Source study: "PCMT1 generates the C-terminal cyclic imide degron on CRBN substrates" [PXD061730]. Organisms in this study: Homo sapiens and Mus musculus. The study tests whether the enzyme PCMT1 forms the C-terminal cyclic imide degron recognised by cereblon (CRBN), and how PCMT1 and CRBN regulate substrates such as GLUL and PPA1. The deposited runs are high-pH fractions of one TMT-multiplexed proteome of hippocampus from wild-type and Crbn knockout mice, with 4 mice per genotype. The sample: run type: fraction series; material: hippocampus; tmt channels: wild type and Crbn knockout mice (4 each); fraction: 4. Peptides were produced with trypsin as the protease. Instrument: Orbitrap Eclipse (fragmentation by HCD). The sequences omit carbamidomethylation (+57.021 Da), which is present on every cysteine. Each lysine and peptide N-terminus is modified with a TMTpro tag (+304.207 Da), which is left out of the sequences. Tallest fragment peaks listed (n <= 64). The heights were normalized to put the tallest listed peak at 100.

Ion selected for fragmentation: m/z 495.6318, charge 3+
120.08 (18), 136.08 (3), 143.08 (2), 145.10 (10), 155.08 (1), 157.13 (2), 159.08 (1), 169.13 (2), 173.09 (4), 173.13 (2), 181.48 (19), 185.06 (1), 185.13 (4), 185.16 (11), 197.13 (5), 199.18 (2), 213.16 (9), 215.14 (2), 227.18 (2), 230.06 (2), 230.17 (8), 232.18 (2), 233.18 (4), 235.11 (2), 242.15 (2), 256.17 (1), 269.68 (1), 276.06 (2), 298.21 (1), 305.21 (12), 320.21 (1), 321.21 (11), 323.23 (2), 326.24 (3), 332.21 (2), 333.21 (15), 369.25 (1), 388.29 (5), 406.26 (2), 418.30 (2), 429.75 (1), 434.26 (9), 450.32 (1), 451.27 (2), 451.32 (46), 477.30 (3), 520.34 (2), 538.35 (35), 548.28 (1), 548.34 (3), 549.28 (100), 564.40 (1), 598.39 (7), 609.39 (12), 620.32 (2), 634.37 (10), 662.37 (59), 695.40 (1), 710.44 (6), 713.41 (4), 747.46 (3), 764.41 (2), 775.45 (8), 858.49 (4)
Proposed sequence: EDLLTASK
Confidence: 99%
Molecular formula: C53[13C]14H115N11[15N]4O21
Monoisotopic mass: 1483.8743 Da
Error: -0.5 ppm
Matched intensity: 67%
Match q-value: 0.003
Observed mass: 1483.874 Da
Order taken from the database: none
Assignments:
120.08 18 n/a
136.08 3 n/a
143.08 2 n/a
145.10 10 int(TA-CO)
155.08 1 int(TA-H2O)
157.13 2 n/a
159.08 1 int(AS)
169.13 2 n/a
173.09 4 int(TA)
173.13 2 n/a
181.48 19 n/a
185.06 1 n/a
185.13 4 n/a
185.16 11 n/a
197.13 5 int(LT-H2O)
199.18 2 int(LL-CO)
213.16 9 n/a
215.14 2 int(LT)
227.18 2 int(LL)
230.06 2 n/a
230.17 8 n/a
232.18 2 n/a
233.18 4 n/a
235.11 2 n/a
242.15 2 n/a
256.17 1 n/a
269.68 1 y2++
276.06 2 n/a
298.21 1 n/a
305.21 12 tag ion
320.21 1 n/a
321.21 11 n/a
323.23 2 n/a
326.24 3 n/a
332.21 2 n/a
333.21 15 n/a
369.25 1 n/a
388.29 5 n/a
406.26 2 a1
418.30 2 n/a
429.75 1 n/a
434.26 9 b1
450.32 1 n/a
451.27 2 n/a
451.32 46 y1
477.30 3 n/a
520.34 2 y2-H2O
538.35 35 y2
548.28 1 n/a
548.34 3 n/a
549.28 100 b2
564.40 1 n/a
598.39 7 n/a
609.39 12 y3
620.32 2 n/a
634.37 10 a3
662.37 59 b3
695.40 1 n/a
710.44 6 y4
713.41 4 n/a
747.46 3 a4
764.41 2 n/a
775.45 8 b4
858.49 4 b5-H2O